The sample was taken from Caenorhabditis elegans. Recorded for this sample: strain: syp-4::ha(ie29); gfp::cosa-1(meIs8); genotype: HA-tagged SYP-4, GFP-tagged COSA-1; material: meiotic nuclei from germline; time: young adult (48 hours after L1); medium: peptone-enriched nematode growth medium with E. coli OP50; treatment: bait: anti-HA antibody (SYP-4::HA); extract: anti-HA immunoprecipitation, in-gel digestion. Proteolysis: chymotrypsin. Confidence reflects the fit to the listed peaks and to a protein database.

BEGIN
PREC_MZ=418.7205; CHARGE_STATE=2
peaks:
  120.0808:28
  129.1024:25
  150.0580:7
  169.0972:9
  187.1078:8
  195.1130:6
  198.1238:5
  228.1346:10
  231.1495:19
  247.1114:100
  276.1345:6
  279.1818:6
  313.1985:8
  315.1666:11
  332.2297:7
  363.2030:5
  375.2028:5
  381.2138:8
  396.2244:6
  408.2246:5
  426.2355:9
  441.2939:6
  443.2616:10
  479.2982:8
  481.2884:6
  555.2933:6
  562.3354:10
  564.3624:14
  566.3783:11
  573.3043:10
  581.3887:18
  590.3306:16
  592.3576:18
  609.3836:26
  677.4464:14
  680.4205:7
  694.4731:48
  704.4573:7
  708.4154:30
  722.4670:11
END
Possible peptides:
#1 KSVQFPM, fairly high
Modified residues: none | Error: +0.3 ppm | Matched intensity: 37% | Bonds covered: 3 of 6 | Protein match: Ubiquitin carboxyl-terminal hydrolase 14 (usp-14, Q17361) | Protein positions: 315-321 | Stretches of unproven order: K1-Q4
Marked peaks: 120.0808 -> imm F | 150.0580 -> y1 | 198.1238 -> b2-H2O | 247.1114 -> y2 | 315.1666 -> int SVQ | 375.2028 -> int VQF | 426.2355 -> b4-NH3 | 443.2616 -> b4 | 562.3354 -> a5 | 573.3043 -> b5-NH3 | 590.3306 -> b5